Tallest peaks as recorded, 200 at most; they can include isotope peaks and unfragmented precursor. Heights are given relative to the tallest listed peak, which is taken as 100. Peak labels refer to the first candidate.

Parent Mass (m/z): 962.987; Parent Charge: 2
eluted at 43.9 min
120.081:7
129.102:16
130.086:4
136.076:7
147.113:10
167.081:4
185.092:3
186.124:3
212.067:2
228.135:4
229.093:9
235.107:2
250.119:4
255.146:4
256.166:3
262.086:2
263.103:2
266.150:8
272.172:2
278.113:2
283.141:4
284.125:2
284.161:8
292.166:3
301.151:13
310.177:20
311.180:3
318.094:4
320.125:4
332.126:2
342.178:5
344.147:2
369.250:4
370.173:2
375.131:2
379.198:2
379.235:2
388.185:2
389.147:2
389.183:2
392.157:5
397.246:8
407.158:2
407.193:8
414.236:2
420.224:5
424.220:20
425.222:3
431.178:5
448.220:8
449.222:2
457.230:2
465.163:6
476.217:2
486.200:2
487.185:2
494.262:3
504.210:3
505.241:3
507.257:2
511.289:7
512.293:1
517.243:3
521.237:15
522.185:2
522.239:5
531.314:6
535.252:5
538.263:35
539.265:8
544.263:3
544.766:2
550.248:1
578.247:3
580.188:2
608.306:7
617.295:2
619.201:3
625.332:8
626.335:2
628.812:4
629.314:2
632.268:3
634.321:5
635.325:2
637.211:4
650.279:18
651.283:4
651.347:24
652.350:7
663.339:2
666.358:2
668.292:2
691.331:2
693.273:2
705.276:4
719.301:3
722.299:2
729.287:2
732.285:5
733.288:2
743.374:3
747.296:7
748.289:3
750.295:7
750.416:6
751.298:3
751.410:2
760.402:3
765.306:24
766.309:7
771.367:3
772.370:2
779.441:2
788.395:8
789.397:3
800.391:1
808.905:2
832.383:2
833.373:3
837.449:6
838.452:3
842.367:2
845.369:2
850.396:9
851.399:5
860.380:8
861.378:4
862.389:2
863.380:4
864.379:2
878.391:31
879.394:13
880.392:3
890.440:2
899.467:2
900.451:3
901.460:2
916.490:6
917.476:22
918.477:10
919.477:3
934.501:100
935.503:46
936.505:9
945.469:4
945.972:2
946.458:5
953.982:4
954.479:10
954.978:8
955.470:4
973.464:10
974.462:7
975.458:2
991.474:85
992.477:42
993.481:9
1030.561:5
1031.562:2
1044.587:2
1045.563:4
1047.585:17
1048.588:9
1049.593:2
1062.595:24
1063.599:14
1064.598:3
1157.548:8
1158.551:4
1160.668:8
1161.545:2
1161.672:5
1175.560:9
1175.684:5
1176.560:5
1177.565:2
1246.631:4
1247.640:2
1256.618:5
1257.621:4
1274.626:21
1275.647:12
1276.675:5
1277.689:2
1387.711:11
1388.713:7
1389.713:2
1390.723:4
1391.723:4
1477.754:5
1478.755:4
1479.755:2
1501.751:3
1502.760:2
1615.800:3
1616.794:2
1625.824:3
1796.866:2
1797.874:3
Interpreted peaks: {"147.113": "y1+", "310.177": "y2+", "424.220": "y3+", "538.263": "y4+", "651.347": "y5+", "750.416": "y6+", "837.449": "y7+", "934.501": "y8+", "1047.585": "y9+", "1160.668": "y10+", "1390.723": "y12+", "1477.754": "y13+", "1796.866": "y16+", "186.124": "b2+", "301.151": "b3+", "448.220": "b4+", "535.252": "b5+", "650.279": "b6+", "765.306": "b7+", "878.391": "b8+", "991.474": "b9+", "1175.560": "b11+", "1274.626": "b12+", "1387.711": "b13+", "1501.751": "b14+", "1615.800": "b15+", "129.102": "y1-H2O+", "130.086": "y1-NH3+", "292.166": "y2-H2O+", "407.193": "y3-NH3+", "521.237": "y4-NH3+", "634.321": "y5-NH3+", "916.490": "y8-H2O+", "917.476": "y8-NH3+", "1030.561": "y9-NH3+", "283.141": "b3-H2O+", "284.125": "b3-NH3+", "517.243": "b5-H2O+", "632.268": "b6-H2O+", "747.296": "b7-H2O+", "860.380": "b8-H2O+", "973.464": "b9-H2O+", "1157.548": "b11-H2O+", "1256.618": "b12-H2O+", "628.812": "b12-H2O++", "420.224": "a4+", "507.257": "a5+", "850.396": "a8+", "1246.631": "a12+", "953.982": "prec-H2O++", "954.479": "prec-NH3++", "167.081": "int PS-H2O", "185.092": "int PS", "228.135": "int IN", "229.093": "int NN", "235.107": "int FS", "250.119": "int NY-CO", "263.103": "int DF", "266.150": "int PSV-H2O", "278.113": "int NY", "284.161": "int PSV", "318.094": "int SDD", "320.125": "int GDF", "342.178": "int INN", "344.147": "int DDL", "392.157": "int NNY", "397.246": "int LPSV", "407.158": "int GDFS", "414.236": "int SVIN", "431.178": "int SDDL", "457.230": "int DDLL", "465.163": "int DFSD", "505.241": "int INNY", "511.289": "int PSVIN", "625.332": "int PSVINN", "120.081": "imm(F)", "136.076": "imm(Y)", "311.180": "y2+ iso1", "425.222": "y3+ iso1", "449.222": "b4+ iso1", "512.293": "int PSVIN iso1", "522.239": "y4-NH3+ iso1", "539.265": "y4+ iso1", "626.335": "int PSVINN iso1", "629.314": "b12-H2O++ iso1", "635.325": "y5-NH3+ iso1", "651.283": "b6+ iso1", "652.350": "y5+ iso1", "766.309": "b7+ iso1", "838.452": "y7+ iso1", "851.399": "a8+ iso1", "861.378": "b8-H2O+ iso1", "862.389": "b8-H2O+ iso2", "879.394": "b8+ iso1", "880.392": "b8+ iso2", "918.477": "y8-NH3+ iso1", "919.477": "y8-NH3+ iso2", "935.503": "y8+ iso1", "936.505": "y8+ iso2", "954.978": "prec-NH3++ iso1", "974.462": "b9-H2O+ iso1", "975.458": "b9-H2O+ iso2", "992.477": "b9+ iso1", "993.481": "b9+ iso2", "1031.562": "y9-NH3+ iso1", "1048.588": "y9+ iso1", "1049.593": "y9+ iso2", "1158.551": "b11-H2O+ iso1", "1161.672": "y10+ iso1", "1176.560": "b11+ iso1", "1177.565": "b11+ iso2", "1247.640": "a12+ iso1", "1257.621": "b12-H2O+ iso1", "1388.713": "b13+ iso1", "1389.713": "b13+ iso2", "1391.723": "y12+ iso1", "1478.755": "y13+ iso1", "1479.755": "y13+ iso2", "1502.760": "b14+ iso1", "1616.794": "b15+ iso1", "1797.874": "y16+ iso1"}
Candidate: KGDFSDDLLPSVINNYK - 99%
Modifications: none; Calculated mass: 1923.9578 Da; Share of listed intensity explained: 80%; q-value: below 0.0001

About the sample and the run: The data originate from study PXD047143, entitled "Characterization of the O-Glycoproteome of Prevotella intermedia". Organism(s): Prevotella intermedia ATCC 25611 = DSM 20706. Experimental condition: strain: ATCC 25611. Proteins were digested with trypsin. Spectra were acquired on Orbitrap Fusion Lumos.